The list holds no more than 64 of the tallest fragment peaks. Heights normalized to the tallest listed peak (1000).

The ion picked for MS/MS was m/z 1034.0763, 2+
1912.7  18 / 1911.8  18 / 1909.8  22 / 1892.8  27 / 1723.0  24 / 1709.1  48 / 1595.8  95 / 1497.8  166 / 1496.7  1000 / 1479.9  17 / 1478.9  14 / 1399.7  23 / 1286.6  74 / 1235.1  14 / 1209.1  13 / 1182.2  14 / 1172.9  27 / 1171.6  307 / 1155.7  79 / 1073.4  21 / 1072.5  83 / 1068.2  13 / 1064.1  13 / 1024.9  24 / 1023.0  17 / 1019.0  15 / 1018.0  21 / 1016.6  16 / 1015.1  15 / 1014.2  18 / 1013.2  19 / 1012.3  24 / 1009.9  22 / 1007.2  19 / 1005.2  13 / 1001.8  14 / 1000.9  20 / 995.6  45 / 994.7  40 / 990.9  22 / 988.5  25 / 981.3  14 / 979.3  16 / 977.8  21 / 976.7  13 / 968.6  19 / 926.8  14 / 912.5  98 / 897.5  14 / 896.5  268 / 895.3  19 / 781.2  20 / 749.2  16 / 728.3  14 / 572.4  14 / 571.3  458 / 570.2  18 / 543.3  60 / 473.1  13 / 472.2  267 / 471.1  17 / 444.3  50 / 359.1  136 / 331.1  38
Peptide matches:
#1 (tmt)-ELVPLDVC(cam)PSGNIVGIR (almost certain)
PTMs: a TMT 6/10/11-plex tag on the N-terminus and carbamidomethylation on C8 | Share of listed intensity explained: 81% | Source protein: Ribosome assembly protein 1 (RIA1, P53893) | Residues: 630-646 | Residues the ladder does not order: P9-V14, G15-R17
Assigned peaks:
  331.1 a1+
  359.1 b1+
  472.2 b2+
  473.1 b2+ iso1
  543.3 a3+
  571.3 b3+
  572.4 b3+ iso1
  896.5 b6+
  897.5 b6+ iso1
  912.5 y9+
  995.6 b7+
  1024.9 p-H2O++
  1072.5 y10+
  1073.4 y10+ iso1
  1155.7 b8+
  1171.6 y11+
  1286.6 y12+
  1399.7 y13+
  1496.7 y14+
  1497.8 y14+ iso1
  1595.8 y15+
  1709.1 y16+
  1723.0 b14+

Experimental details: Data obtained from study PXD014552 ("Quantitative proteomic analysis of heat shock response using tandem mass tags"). The sample was prepared from Saccharomyces cerevisiae. Recorded for this sample: run type: fraction series; method: TMT 2-plex, multinotch SPS-MS3, Orbitrap Fusion; fraction: super-fraction 4. Low-resolution MS/MS; allow 0.5 m/z on fragment masses.